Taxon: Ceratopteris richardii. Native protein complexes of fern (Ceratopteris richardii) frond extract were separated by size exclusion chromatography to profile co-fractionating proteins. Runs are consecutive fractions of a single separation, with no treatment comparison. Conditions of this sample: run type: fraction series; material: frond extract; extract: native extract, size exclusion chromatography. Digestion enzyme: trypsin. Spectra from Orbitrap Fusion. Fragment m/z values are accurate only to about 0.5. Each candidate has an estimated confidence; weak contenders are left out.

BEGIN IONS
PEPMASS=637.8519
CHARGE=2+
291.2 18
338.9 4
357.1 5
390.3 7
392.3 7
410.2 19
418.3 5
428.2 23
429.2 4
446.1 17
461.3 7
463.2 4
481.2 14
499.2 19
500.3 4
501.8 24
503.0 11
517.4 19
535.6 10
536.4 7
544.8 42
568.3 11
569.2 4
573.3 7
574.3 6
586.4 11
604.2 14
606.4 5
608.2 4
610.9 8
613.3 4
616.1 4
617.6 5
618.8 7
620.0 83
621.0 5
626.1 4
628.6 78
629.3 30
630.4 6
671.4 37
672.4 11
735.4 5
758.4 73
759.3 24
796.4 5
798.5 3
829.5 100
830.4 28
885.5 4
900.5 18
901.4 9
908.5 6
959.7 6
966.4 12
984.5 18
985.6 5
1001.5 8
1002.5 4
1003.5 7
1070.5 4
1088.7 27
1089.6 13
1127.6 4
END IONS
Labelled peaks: 291.2 -> y3, 357.1 -> b4-H2O, 390.3 -> y4, 418.3 -> a5, 428.2 -> b5-H2O, 446.1 -> b5, 461.3 -> y5, 499.2 -> b6-H2O, 500.3 -> b6-H2O iso1, 517.4 -> b6, 544.8 -> y12²⁺, 586.4 -> b7-H2O, 604.2 -> b7, 628.6 -> p-H2O²⁺, 671.4 -> y7, 672.4 -> y7 iso1, 758.4 -> y8, 759.3 -> y8 iso1, 796.4 -> b9-H2O, 829.5 -> y9, 830.4 -> y9 iso1, 885.5 -> b10, 900.5 -> y10, 901.4 -> y10 iso1, 966.4 -> b11-H2O, 984.5 -> b11, 985.6 -> b11 iso1, 1001.5 -> y11, 1002.5 -> y11 iso1, 1070.5 -> y12-H2O, 1088.7 -> y12, 1089.6 -> y12 iso1
Call: SVSTAASPIAVGSK [high, 99%]
Chemical formula: C54H95N15O20; Theoretical neutral mass: 1273.6878 Da; Share of listed intensity explained: 67%; Bonds covered: 9 of 13; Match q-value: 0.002; Order not fixed by the main ion series: S1-V2, P8-I9, G12-K14